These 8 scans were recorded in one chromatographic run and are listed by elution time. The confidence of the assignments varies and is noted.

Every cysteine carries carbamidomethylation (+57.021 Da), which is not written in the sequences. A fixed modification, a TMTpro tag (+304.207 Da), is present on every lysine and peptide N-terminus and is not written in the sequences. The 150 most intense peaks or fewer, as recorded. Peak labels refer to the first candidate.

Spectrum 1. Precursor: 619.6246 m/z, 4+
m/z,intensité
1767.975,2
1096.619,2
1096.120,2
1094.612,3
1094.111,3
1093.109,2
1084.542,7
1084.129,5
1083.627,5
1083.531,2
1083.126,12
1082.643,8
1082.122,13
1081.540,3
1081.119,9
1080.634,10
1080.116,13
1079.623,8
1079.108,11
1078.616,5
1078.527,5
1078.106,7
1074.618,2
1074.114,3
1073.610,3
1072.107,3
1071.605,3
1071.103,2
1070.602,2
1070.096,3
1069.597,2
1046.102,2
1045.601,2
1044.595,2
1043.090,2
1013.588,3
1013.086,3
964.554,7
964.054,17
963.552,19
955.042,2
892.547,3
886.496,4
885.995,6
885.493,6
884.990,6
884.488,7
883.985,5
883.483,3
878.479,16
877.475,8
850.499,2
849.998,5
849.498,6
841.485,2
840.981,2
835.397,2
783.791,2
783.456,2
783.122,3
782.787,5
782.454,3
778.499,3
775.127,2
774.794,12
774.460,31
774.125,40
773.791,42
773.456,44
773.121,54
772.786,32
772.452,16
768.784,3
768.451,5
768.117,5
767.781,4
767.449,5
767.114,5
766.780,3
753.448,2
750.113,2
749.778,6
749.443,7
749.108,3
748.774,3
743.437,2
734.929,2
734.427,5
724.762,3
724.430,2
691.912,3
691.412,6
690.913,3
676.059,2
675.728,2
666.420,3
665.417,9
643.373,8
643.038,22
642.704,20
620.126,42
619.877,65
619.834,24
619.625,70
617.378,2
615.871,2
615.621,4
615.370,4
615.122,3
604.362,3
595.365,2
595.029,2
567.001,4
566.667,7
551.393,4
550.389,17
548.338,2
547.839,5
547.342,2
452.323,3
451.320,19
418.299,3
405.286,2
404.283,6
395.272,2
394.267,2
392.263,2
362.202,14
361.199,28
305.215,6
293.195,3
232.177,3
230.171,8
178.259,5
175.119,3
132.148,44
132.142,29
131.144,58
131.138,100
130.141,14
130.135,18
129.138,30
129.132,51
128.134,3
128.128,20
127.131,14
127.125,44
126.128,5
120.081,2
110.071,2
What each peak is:
  120.081 immonium F
  126.128 reporter ion
  127.125 reporter ion
  127.131 reporter ion
  128.128 reporter ion
  128.134 reporter ion
  129.132 reporter ion
  129.138 reporter ion
  130.135 reporter ion
  130.141 reporter ion
  131.138 reporter ion
  131.144 reporter ion
  132.142 reporter ion
  132.148 reporter ion
  305.215 whole tag
  418.299 b1
  451.320 y1
  452.323 y1 13C
  547.342 b2
  547.839 b4(2+)
  548.338 b4(2+) 13C
  550.389 y2
  551.393 y2 13C
  566.667 b9(3+)
  567.001 b9(3+) 13C
  604.362 b10(3+)
  615.122 p-18(4+)
  615.370 p-17(4+)
  615.621 p-17(4+) 13C
  615.871 p-17(4+) 13C2
  617.378 b5-17(2+)
  619.625 p(4+)
  619.877 p(4+) 13C
  620.126 p(4+) 13C2
  642.704 b11(3+)
  643.038 b11(3+) 13C
  643.373 b11(3+) 13C2
  665.417 y3
  666.420 y3 13C
  675.728 b12(3+)
  676.059 b12(3+) 13C
  690.913 b6-17(2+)
  691.412 y9(2+)
  691.912 y9(2+) 13C
  734.427 b7-17(2+)
  734.929 b7-17(2+) 13C
  778.499 y4
  840.981 b9-17(2+)
  841.485 b9-17(2+) 13C
  849.498 b9(2+)
  849.998 b9(2+) 13C
  850.499 b9(2+) 13C2
  892.547 y5
  955.042 b11-17(2+)
  963.552 b11(2+)
  964.054 b11(2+) 13C
  964.554 b11(2+) 13C2
  1013.086 b12(2+)
  1013.588 b12(2+) 13C
Candidate sequences: {"LEKDRFSVNLDVK": "firm, 99%"}

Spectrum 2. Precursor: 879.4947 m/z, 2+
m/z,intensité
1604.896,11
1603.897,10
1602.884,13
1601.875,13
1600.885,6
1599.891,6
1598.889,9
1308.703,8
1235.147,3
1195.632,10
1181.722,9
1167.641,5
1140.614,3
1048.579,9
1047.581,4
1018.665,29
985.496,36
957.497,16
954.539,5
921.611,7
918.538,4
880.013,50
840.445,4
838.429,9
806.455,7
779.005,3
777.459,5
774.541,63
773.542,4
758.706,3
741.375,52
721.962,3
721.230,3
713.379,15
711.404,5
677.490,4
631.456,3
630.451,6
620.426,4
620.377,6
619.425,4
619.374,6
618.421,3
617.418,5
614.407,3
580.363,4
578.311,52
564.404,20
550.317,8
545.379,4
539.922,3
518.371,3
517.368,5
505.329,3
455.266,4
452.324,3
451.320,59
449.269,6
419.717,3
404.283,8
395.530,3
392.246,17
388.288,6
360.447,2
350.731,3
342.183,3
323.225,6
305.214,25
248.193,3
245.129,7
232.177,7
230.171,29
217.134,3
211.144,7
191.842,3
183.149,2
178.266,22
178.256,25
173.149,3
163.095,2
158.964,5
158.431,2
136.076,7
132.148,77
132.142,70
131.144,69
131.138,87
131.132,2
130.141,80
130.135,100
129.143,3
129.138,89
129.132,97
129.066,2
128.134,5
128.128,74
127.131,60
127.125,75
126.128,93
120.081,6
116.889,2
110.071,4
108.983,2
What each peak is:
  126.128 reporter ion
  127.125 reporter ion
  127.131 reporter ion
  128.128 reporter ion
  128.134 reporter ion
  129.132 reporter ion
  129.138 reporter ion
  129.143 reporter ion
  130.135 reporter ion
  130.141 reporter ion
  131.132 reporter ion
  131.138 reporter ion
  131.144 reporter ion
  132.142 reporter ion
  132.148 reporter ion
  305.214 whole tag
  392.246 b1
  451.320 y1
  452.324 y1 13C
  505.329 b2
  580.363 y2
  619.374 b3
  711.404 y3
  840.445 y4
  918.538 b5
  1047.581 b6
Candidate sequences: {"SLNWLEMEK": "good, 90%"}
Likely co-fragmented peptide: SGEYPFPLIK (2+, m/z 880.02): b2 449.269, y2 564.404, b3 578.311, y3 677.490, b4 741.375, y4 774.541, b5 838.429, y5 921.611, b6 985.496, y6 1018.665, y7 1181.722, b8 1195.632

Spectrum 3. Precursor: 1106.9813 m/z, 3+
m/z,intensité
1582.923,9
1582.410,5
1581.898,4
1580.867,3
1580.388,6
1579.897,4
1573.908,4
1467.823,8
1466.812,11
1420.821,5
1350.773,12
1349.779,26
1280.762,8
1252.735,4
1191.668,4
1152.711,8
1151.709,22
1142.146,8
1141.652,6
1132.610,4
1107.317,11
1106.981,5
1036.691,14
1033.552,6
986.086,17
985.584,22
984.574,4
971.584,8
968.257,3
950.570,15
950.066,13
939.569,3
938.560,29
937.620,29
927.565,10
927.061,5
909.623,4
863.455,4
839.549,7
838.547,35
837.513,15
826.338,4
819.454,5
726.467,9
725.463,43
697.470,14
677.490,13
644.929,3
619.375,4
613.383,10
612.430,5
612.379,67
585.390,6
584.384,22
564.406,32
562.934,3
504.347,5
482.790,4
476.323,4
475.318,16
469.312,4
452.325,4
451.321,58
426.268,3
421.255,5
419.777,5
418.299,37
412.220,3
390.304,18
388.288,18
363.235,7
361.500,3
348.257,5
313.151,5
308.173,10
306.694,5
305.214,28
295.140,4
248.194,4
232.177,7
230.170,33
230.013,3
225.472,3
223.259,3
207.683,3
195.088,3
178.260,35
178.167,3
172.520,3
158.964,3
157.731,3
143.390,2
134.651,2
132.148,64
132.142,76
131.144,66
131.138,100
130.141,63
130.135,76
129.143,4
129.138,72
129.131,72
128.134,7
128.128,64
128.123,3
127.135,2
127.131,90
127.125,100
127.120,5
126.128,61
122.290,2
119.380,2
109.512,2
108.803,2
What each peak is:
  126.128 reporter ion
  127.120 reporter ion
  127.125 reporter ion
  127.131 reporter ion
  127.135 reporter ion
  128.123 reporter ion
  128.128 reporter ion
  128.134 reporter ion
  129.131 reporter ion
  129.138 reporter ion
  129.143 reporter ion
  130.135 reporter ion
  130.141 reporter ion
  131.138 reporter ion
  131.144 reporter ion
  132.142 reporter ion
  132.148 reporter ion
  195.088 int. GH
  295.140 int. PTN-18
  305.214 whole tag
  306.694 b3(2+)
  308.173 int. GHI
  313.151 int. PTN
  363.235 b4(2+)
  390.304 a1
  412.220 int. PTNV
  418.299 b1
  419.777 b5(2+)
  421.255 int. GHIL
  451.321 y1
  452.325 y1 13C
  469.312 b6(2+)
  475.318 b2
  476.323 b2 13C
  504.347 int. KA
  564.406 y2
  584.384 a3
  585.390 a3 13C
  612.379 b3
  613.383 b3 13C
  619.375 int. ADK
  677.490 y3
  697.470 a4
  725.463 b4
  726.467 b4 13C
  837.513 y4
  838.547 b5
  839.549 b5 13C
  909.623 a6
  927.061 y11(2+)
  927.565 y11(2+) 13C
  937.620 b6
  938.560 y5
  939.569 y5 13C
  950.066 b12(2+)
  950.570 b12(2+) 13C
  984.574 y12(2+)
  985.584 b13(2+)
  986.086 b13(2+) 13C
  1036.691 b7
  1106.981 p(3+)
  1107.317 p(3+) 13C
  1141.652 b16(2+)
  1142.146 b16(2+) 13C
  1151.709 b8
  1152.711 b8 13C
  1191.668 y16(2+)
  1252.735 y8
  1280.762 b9
  1349.779 y9
  1350.773 y9 13C
  1420.821 y10
  1466.812 b11
  1467.823 b11 13C
Candidate sequences: {"LGHILVVDEADKAPTNVTCILK": "firm, 99%"}

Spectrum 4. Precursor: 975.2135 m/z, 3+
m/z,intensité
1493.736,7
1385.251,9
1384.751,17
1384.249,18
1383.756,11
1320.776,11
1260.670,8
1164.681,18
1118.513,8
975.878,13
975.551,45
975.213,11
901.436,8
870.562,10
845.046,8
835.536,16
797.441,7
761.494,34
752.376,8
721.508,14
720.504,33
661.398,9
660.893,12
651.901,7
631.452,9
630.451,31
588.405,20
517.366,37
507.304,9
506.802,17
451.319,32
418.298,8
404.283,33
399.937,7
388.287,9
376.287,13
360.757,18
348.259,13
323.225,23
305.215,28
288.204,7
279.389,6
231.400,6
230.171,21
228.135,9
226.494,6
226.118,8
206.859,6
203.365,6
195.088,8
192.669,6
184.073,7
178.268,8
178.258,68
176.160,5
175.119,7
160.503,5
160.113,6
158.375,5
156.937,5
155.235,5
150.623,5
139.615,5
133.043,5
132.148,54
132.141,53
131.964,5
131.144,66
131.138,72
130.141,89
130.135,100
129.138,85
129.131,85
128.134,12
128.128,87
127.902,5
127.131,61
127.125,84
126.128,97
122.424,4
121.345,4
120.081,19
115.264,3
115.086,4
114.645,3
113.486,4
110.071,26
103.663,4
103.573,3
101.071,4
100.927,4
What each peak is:
  110.071 immonium H
  120.081 immonium F
  126.128 reporter ion
  127.125 reporter ion
  127.131 reporter ion
  128.128 reporter ion
  128.134 reporter ion
  129.131 reporter ion
  129.138 reporter ion
  130.135 reporter ion
  130.141 reporter ion
  131.138 reporter ion
  131.144 reporter ion
  132.141 reporter ion
  132.148 reporter ion
  195.088 int. HG
  228.135 int. GGL
  305.215 whole tag
  360.757 y3(2+)
  376.287 a1
  404.283 b1
  451.319 y1
  506.802 b7(2+)
  507.304 b7(2+) 13C
  517.366 b2
  630.451 b3
  631.452 b3 13C
  660.893 y9(2+)
  661.398 y9(2+) 13C
  720.504 y3
  721.508 y3 13C
  761.494 b4
  835.536 y4
  975.213 p(3+)
  1164.681 y7
  1260.670 y20(2+)
  1320.776 y9
Candidate sequences: {"VLIMHGGLFSEDGVTLDDIRK": "firm, 99%"}

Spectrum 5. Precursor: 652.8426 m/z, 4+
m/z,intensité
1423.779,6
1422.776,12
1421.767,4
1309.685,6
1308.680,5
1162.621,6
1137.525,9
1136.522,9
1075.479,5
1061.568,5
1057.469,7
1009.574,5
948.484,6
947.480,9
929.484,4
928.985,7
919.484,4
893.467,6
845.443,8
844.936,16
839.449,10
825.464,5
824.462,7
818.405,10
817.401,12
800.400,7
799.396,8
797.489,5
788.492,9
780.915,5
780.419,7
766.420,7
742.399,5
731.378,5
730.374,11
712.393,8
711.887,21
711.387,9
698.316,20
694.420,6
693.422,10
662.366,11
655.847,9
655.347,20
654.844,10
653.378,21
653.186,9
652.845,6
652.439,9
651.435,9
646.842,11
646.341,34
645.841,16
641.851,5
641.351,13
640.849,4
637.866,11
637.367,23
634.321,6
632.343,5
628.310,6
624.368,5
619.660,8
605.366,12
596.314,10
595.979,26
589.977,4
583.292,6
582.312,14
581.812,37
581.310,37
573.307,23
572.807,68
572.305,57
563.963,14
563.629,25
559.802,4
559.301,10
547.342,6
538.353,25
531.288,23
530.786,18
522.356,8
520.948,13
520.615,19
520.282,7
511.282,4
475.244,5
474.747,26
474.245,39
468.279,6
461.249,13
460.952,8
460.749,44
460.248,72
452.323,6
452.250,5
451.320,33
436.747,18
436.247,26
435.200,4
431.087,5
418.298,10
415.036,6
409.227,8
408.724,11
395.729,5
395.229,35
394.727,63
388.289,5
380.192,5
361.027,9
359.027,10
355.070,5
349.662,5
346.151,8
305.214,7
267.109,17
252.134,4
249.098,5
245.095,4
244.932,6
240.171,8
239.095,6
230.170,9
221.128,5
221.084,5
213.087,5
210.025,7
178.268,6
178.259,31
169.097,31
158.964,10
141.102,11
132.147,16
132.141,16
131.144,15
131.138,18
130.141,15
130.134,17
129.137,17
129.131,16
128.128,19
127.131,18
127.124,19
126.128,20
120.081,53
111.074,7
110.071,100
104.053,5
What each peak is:
  104.053 immonium M
  110.071 immonium H
  111.074 immonium H 13C
  120.081 immonium F
  126.128 reporter ion
  127.124 reporter ion
  127.131 reporter ion
  128.128 reporter ion
  129.131 reporter ion
  129.137 reporter ion
  130.134 reporter ion
  130.141 reporter ion
  131.138 reporter ion
  131.144 reporter ion
  132.141 reporter ion
  132.147 reporter ion
  305.214 whole tag
  451.320 y1
  452.323 y1 13C
  538.353 y2
  583.292 b2
  605.366 y8-64(2+)
  634.321 b3-64
  637.367 y8(2+)
  637.866 y8(2+) 13C
  652.845 p(4+)
  698.316 b3
  788.492 y4
  1057.469 b6-18
  1075.479 b6
Candidate sequences: {"MM(ox)DFETFLPM(ox)LQHISK": "tentative, 50%", "M(ox)MDFETFLPM(ox)LQHISK": "tentative, 50%"}
These differ only in where the modification sits.

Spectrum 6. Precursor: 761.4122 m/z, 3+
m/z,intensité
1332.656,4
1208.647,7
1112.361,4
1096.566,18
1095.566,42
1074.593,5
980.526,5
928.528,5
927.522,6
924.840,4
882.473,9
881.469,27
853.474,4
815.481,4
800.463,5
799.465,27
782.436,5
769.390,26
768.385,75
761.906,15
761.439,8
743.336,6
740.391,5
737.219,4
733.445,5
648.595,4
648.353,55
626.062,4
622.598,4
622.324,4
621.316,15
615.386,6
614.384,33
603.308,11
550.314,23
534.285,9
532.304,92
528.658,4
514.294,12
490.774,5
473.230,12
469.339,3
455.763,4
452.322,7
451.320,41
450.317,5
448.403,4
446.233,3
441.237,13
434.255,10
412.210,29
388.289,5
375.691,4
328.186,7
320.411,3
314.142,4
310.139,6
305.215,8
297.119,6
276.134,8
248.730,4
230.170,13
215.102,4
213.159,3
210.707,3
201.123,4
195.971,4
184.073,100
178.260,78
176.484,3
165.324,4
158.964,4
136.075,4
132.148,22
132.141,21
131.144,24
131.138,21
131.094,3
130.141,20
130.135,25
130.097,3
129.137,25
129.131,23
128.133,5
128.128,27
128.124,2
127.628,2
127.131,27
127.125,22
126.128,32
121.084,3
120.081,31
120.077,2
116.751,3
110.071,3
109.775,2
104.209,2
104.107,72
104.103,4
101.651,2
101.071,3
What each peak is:
  101.071 immonium Q
  120.081 immonium F
  121.084 immonium F 13C
  126.128 reporter ion
  127.125 reporter ion
  127.131 reporter ion
  128.124 reporter ion
  128.128 reporter ion
  128.133 reporter ion
  129.131 reporter ion
  129.137 reporter ion
  130.135 reporter ion
  130.141 reporter ion
  131.138 reporter ion
  131.144 reporter ion
  132.141 reporter ion
  132.148 reporter ion
  136.075 immonium Y
  305.215 whole tag
  328.186 int. IVD
  451.320 y1
  452.322 y1 13C
  534.285 b2
  603.308 b3-18
  614.384 y2
  615.386 y2 13C
  621.316 b3
  622.324 b3 13C
  740.391 a4
  768.385 b4
  769.390 b4 13C
  782.436 y4-17
  799.465 y4
  800.463 y4 13C
  853.474 a5
  881.469 b5
  882.473 b5 13C
  927.522 y5
  928.528 y5 13C
  1074.593 y6
  1095.566 b7
  1096.566 b7 13C
  1208.647 b8
Candidate sequences: {"NDSFIVDLFQGQYK": "good, 90%"}

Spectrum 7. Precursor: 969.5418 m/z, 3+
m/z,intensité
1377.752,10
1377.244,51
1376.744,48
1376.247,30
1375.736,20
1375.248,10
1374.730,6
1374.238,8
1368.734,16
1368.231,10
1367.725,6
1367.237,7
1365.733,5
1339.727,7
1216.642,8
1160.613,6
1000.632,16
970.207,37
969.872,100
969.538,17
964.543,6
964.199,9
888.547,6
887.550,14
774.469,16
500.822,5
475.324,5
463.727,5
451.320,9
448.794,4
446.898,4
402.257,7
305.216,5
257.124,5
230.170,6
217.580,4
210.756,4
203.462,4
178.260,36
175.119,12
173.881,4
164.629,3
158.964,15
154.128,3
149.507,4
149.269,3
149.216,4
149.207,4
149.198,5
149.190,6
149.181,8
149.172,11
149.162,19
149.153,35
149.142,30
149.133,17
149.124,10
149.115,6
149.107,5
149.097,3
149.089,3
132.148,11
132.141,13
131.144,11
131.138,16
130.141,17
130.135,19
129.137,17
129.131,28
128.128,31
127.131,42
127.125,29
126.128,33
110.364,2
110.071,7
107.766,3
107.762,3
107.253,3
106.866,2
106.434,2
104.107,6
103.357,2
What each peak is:
  110.071 immonium H
  126.128 reporter ion
  127.125 reporter ion
  127.131 reporter ion
  128.128 reporter ion
  129.131 reporter ion
  129.137 reporter ion
  130.135 reporter ion
  130.141 reporter ion
  131.138 reporter ion
  131.144 reporter ion
  132.141 reporter ion
  132.148 reporter ion
  175.119 y1
  305.216 whole tag
  402.257 y3
  463.727 y7(2+)
  475.324 b2
  774.469 b5
  887.550 b6
  888.547 b6 13C
  969.538 p(3+)
  1000.632 b7
  1216.642 y20(2+)
Candidate sequences: {"GLLGELILLQQQIQEHEEEARR": "good, 90%"}

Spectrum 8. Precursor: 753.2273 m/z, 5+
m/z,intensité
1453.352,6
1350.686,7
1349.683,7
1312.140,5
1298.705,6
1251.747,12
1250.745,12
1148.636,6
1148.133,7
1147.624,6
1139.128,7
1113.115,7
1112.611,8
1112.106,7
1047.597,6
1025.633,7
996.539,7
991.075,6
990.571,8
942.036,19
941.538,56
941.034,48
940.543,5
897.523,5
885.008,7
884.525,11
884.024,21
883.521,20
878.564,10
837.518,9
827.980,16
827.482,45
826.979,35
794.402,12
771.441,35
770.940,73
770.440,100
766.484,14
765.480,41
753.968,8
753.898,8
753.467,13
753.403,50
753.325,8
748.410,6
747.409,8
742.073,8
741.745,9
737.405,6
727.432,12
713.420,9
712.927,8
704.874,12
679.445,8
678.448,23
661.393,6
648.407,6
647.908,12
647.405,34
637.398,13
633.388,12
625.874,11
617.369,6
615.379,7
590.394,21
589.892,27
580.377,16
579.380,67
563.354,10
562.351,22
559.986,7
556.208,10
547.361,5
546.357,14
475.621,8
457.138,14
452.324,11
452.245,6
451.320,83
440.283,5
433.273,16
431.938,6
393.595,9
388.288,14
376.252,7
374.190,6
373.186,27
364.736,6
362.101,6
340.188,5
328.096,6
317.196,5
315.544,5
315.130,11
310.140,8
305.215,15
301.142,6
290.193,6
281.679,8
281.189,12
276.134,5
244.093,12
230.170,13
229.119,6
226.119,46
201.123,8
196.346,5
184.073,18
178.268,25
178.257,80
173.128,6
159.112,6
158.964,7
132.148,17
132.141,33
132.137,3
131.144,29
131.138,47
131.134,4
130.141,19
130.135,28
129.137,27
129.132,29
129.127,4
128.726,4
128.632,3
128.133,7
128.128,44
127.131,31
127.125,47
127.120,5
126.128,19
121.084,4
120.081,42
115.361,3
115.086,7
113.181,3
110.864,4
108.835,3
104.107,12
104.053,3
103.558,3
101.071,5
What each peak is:
  101.071 immonium Q
  104.053 immonium M
  120.081 immonium F
  121.084 immonium F 13C
  126.128 reporter ion
  127.120 reporter ion
  127.125 reporter ion
  127.131 reporter ion
  128.128 reporter ion
  128.133 reporter ion
  129.127 reporter ion
  129.132 reporter ion
  129.137 reporter ion
  130.135 reporter ion
  130.141 reporter ion
  131.134 reporter ion
  131.138 reporter ion
  131.144 reporter ion
  132.137 reporter ion
  132.141 reporter ion
  132.148 reporter ion
  173.128 int. LS-28
  201.123 int. LS
  226.119 int. PQ
  229.119 int. DL
  244.093 int. NE
  276.134 int. QF
  281.679 y2-17(2+)
  290.193 y2(2+)
  305.215 whole tag
  315.130 int. NEA
  362.101 int. DMD
  373.186 int. PQF
  374.190 int. PQF 13C
  376.252 b1
  433.273 b2
  451.320 y1
  452.324 y1 13C
  546.357 b3
  547.361 b3 13C
  562.351 y2-17
  563.354 y2-17 13C
  579.380 y2
  589.892 b6(2+)
  590.394 b6(2+) 13C
  615.379 b4-18
  625.874 y8(2+)
  633.388 b4
  647.405 b7(2+)
  647.908 b7(2+) 13C
  648.407 b7(2+) 13C2
  661.393 y9(2+)
  678.448 y3
  679.445 y3 13C
  712.927 b8(2+)
  765.480 y4
  766.484 y4 13C
  770.440 b9(2+)
  770.940 b9(2+) 13C
  771.441 b9(2+) 13C2
  794.402 int. KDMD
  826.979 b10(2+)
  827.482 b10(2+) 13C
  827.980 b10(2+) 13C2
  878.564 y5
  883.521 b11(2+)
  884.024 b11(2+) 13C
  884.525 b11(2+) 13C2
  941.034 b12(2+)
  941.538 b12(2+) 13C
  942.036 b12(2+) 13C2
  990.571 b13(2+)
  991.075 b13(2+) 13C
  1025.633 y6
  1047.597 b14(2+)
  1112.106 b15(2+)
  1112.611 b15(2+) 13C
  1113.115 b15(2+) 13C2
  1139.128 b16-17(2+)
  1147.624 b16(2+)
  1148.133 b16(2+) 13C
  1148.636 b16(2+) 13C2
  1250.745 y8
  1251.747 y8 13C
Candidate sequences: {"AGLSLKDMDLIDVNEAFAPQFLSVQK": "firm, 99%"}

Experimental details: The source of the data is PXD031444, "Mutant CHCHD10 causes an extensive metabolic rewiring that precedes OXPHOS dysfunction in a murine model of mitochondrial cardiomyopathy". The sample was taken from Mus musculus. Recorded for this sample: material: heart. Protease used: trypsin. Measured on Orbitrap Fusion Lumos (HCD).